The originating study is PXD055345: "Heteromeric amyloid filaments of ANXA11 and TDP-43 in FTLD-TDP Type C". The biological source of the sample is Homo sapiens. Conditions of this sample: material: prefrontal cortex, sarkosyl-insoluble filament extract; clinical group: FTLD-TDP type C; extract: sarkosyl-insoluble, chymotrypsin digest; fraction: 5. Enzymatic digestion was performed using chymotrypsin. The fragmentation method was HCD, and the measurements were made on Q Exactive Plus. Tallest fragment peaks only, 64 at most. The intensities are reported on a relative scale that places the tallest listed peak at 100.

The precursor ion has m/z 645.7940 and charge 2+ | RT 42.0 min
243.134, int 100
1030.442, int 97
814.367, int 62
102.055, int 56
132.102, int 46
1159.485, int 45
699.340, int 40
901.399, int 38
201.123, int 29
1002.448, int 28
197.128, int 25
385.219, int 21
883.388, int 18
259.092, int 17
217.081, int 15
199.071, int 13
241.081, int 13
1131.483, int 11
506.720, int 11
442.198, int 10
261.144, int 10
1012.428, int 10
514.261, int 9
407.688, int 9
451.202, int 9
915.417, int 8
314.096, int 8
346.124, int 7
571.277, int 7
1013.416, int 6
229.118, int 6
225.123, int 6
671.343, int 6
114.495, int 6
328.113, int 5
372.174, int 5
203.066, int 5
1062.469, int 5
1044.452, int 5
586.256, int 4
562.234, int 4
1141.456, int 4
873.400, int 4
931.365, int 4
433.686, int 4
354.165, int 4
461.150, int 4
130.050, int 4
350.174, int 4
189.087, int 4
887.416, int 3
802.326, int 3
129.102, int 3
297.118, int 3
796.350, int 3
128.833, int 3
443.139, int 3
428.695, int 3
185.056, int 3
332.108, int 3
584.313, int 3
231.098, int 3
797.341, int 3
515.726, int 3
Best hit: DLREGQDSEEL
Est. probability: 0.99
Modified residues: none; Elemental formula: C51H83N15O24; Monoisotopic mass: 1289.5735 Da; Precursor mass error: -0.1 ppm; Matched intensity: 89%; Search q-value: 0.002; Neutral mass: 1289.573 Da; Stretches of unproven order: D1-L2
Peaks accounted for:
- imm. E, 102.055
- y1, 132.102
- internal DS-18, 185.056
- internal SE-28, 189.087
- internal SE-18, 199.071
- a2, 201.123
- internal DS, 203.066
- internal SE, 217.081
- b2, 229.118
- internal EE-28, 231.098
- internal EE-18, 241.081
- y2-18, 243.134
- internal EE, 259.092
- y2, 261.144
- internal DSE-18, 314.096
- internal SEE-18, 328.113
- internal DSE, 332.108
- internal SEE, 346.124
- b6^2, 350.174
- y3-18, 372.174
- b3, 385.219
- b7^2, 407.688
- b8-18^2, 442.198
- b8^2, 451.202
- internal DSEE, 461.150
- b9-18^2, 506.720
- b4, 514.261
- b9^2, 515.726
- b5, 571.277
- a6, 671.343
- b6, 699.340
- b7-18, 796.350
- b7-17, 797.341
- b7, 814.367
- a8, 873.400
- b8-18, 883.388
- b8, 901.399
- a9, 1002.448
- b9-18, 1012.428
- b9-17, 1013.416
- b9, 1030.442
- y9-18, 1044.452
- y9, 1062.469
- a10, 1131.483
- b10, 1159.485